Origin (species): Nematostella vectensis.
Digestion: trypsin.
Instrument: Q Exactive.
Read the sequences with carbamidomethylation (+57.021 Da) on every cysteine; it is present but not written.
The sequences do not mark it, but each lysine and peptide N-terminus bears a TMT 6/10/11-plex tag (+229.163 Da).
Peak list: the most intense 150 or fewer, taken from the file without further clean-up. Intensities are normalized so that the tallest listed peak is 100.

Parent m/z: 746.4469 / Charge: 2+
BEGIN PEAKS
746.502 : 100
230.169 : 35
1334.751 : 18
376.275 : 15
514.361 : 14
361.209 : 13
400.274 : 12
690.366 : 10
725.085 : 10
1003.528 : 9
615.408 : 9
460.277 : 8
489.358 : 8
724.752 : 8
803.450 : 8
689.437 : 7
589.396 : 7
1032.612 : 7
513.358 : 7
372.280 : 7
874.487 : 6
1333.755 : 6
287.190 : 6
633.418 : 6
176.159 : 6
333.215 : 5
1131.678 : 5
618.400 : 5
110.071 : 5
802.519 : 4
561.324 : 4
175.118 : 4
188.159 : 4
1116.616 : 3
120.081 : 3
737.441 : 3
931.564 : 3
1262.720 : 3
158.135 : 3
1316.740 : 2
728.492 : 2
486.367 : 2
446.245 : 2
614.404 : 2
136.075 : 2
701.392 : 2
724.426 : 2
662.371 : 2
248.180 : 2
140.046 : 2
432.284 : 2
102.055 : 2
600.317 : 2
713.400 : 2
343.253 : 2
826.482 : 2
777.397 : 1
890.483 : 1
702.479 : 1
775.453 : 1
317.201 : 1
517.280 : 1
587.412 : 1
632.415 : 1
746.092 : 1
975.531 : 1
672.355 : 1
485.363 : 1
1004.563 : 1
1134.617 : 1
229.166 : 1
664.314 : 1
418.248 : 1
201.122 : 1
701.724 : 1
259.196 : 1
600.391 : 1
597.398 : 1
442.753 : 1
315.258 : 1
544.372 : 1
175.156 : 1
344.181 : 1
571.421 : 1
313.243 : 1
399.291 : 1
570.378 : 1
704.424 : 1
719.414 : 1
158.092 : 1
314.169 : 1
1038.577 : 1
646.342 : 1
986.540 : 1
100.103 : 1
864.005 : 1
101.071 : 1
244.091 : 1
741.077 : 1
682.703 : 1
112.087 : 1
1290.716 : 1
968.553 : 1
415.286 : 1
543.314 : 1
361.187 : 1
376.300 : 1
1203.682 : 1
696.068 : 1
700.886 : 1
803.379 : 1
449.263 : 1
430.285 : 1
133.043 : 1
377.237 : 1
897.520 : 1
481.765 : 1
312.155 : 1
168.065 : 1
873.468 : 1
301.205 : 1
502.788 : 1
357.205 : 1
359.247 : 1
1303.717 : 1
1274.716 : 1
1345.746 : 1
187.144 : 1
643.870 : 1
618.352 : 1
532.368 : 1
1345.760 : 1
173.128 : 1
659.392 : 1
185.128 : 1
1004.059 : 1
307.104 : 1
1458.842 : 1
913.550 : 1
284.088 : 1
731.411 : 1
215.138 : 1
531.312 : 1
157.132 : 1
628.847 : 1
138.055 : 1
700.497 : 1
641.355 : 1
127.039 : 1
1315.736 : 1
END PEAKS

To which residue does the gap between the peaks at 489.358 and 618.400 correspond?
Observed difference: 129.042. Matching residue: glutamate (E). Residue mass: 129.043.

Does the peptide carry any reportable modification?
No.

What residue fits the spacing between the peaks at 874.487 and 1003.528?
Delta = 129.041; match: glutamate (E) (residue mass 129.043).

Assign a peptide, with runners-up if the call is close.
MVTELAELK
Estimated probability: 99%
Alternatives: none found

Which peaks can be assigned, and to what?
E immonium 102.06
whole tag 230.17
internal-ELA 314.17
a1 333.22
internal-TEL 344.18
y1-17 359.25
b1 361.21
y1 376.28
a2 432.28
b2 460.28
y2 489.36
b3-18 543.31
b3 561.32
y3-18 600.39
y3 618.40
a4 662.37
b4-18 672.36
y4 689.44
b4 690.37
precursor-18(2+) 737.44
a5 775.45
y5 802.52
b5 803.45
b6 874.49
y6-18 913.55
y6 931.56
a7 975.53
b7 1003.53
y7 1032.61
b8 1116.62
y8 1131.68

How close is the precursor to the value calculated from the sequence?
The calculated m/z is 746.4465, so the error is +0.6 ppm.

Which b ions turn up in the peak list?
b1, b2, b3, b4, b5, b6, b7 and b8.